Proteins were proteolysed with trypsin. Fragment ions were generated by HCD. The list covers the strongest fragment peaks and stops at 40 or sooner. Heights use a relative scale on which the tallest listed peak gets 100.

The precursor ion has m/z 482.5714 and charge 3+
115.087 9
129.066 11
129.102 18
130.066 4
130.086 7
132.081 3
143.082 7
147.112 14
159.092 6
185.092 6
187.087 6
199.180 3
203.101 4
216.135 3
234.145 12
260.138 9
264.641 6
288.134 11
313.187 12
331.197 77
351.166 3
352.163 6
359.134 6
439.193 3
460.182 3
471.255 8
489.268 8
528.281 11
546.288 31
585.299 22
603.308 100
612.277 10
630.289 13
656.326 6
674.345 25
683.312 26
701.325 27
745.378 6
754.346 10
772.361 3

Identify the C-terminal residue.
It is lysine (K).

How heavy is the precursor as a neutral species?
M = (m/z − 1.00728) × 3 = 1444.692 Da.

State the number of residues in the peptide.
Residues: 16.

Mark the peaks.
y1 +K 147.112, y2 +S 234.145, y3 +P 331.197, y5 +GT 489.268, y6 +G 546.288, y7 +G 603.308, y8 +A 674.345, y9 +A 745.378, b2 +TW 288.134, b4 +GD 460.182, b6 +LG 630.289, b7 +A 701.325, b8 +A 772.361, y1-H2O 129.102, y1-NH3 130.086, y2-H2O 216.135, y3-H2O 313.187, y5-H2O 471.255, y6-H2O 528.281, y6-H2O++ 264.641, y7-H2O 585.299, b6-H2O 612.277, b7-H2O 683.312, b8-H2O 754.346, a2 260.138, int. AA-CO 115.087, int. GA 129.066, int. AA 143.082, int. PS 185.092, int. WGD 359.134, Imm-W 159.092

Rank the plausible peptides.
TWGDLGAAAGGGTPSK (0.99)